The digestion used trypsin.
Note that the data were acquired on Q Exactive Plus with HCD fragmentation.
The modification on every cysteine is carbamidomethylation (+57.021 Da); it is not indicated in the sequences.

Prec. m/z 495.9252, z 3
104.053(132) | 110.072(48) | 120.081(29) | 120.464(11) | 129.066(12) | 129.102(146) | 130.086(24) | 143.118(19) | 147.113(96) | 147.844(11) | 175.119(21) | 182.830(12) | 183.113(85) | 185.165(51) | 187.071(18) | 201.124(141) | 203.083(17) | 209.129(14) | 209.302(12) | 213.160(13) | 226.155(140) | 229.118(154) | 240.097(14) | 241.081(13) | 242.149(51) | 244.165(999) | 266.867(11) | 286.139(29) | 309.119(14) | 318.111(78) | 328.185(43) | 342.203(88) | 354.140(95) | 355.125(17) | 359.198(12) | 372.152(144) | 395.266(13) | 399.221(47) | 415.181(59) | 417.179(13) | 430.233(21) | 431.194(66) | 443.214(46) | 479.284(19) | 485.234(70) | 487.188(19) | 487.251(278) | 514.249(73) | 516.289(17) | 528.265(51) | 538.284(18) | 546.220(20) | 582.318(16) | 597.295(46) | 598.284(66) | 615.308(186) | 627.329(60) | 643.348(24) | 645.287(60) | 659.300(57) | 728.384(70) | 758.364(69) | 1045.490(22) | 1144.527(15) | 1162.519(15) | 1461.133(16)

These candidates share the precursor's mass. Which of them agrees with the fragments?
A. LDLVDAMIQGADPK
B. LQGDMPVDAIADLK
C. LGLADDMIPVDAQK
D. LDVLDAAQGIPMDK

It is A, LDLVDAMIQGADPK. Matches among the b and y ions: 12 for A, 2 for B, 1 for C and 5 for D.

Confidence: 0.99
Fragment matches:
104.053	Imm-M
129.066	internal GA
129.102	y1-H2O
130.086	y1-NH3
147.113	y1
185.165	internal LV-CO
187.071	internal DA
201.124	a2
203.083	internal AM
213.160	internal LV
226.155	y2-H2O
229.118	b2
242.149	internal IQ
244.165	y2
286.139	internal VDA
318.111	internal DAM
328.185	internal DLV
342.203	b3
359.198	y3
372.152	internal QGAD
399.221	internal LVDA
417.179	internal VDAM
430.233	y4
431.194	internal DAMI
443.214	internal DLVD
487.251	y5
514.249	y10-H2O^2
538.284	b5-H2O
597.295	y6-H2O
598.284	y6-NH3
615.308	y6
627.329	b6
728.384	y7
758.364	b7
1045.490	y10